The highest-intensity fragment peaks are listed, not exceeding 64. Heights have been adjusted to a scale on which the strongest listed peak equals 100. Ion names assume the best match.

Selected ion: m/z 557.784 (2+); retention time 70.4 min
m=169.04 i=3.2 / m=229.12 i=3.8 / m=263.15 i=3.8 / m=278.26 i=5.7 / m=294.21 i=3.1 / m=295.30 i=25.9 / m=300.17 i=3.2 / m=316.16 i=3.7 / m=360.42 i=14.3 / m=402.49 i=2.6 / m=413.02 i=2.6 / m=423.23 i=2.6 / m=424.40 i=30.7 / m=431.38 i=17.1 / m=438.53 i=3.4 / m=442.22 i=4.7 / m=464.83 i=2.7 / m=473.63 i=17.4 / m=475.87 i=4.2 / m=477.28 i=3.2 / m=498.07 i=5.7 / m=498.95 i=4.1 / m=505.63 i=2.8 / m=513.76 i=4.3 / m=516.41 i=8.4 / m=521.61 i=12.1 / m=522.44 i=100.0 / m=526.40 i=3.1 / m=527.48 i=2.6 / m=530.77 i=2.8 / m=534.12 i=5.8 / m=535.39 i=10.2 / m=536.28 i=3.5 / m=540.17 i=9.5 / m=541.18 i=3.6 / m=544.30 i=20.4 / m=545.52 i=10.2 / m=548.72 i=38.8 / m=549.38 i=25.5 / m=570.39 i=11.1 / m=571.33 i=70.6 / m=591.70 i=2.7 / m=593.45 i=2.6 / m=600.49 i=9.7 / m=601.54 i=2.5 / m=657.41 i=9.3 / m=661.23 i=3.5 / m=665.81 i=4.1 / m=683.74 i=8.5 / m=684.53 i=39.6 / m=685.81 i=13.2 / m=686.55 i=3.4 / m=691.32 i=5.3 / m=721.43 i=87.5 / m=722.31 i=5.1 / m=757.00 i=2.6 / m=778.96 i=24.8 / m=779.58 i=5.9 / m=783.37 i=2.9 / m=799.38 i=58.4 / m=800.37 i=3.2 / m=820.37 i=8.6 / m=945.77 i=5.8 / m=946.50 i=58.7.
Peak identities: 295.30 is y2 +NR(+6.02), 424.40 is y3 +E, 571.33 is y4 +F, 684.53 is y5 +L, 799.38 is y6 +D, 946.50 is y7 +F, 473.63 is y7(2+), 522.44 is y8(2+) +P, 169.04 is b2 +AP, 316.16 is b3 +F, 431.38 is b4 +D, 544.30 is b5 +L, 691.32 is b6 +F, 820.37 is b7 +E, 278.26 is y2-NH3, 526.40 is b5-H2O, 516.41 is a5, 548.72 is p-H2O(2+), 800.37 is y6 iso1
Best match: APFDLFENR(+6.02)
Probability correct: 0.99
Modified residues: a heavy SILAC label on R9 | Elemental formula: C45[13C]6H73N13O15 | Share of listed intensity explained: 59% | Bond coverage: 7 of 8 | Stretches of unproven order: N8-R9

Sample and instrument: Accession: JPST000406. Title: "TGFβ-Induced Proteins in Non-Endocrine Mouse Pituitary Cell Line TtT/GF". Species sampled: Mus musculus. Digested with trypsin. The spectra were recorded on LTQ Orbitrap. MS2 resolution: low (0.5 m/z tolerance).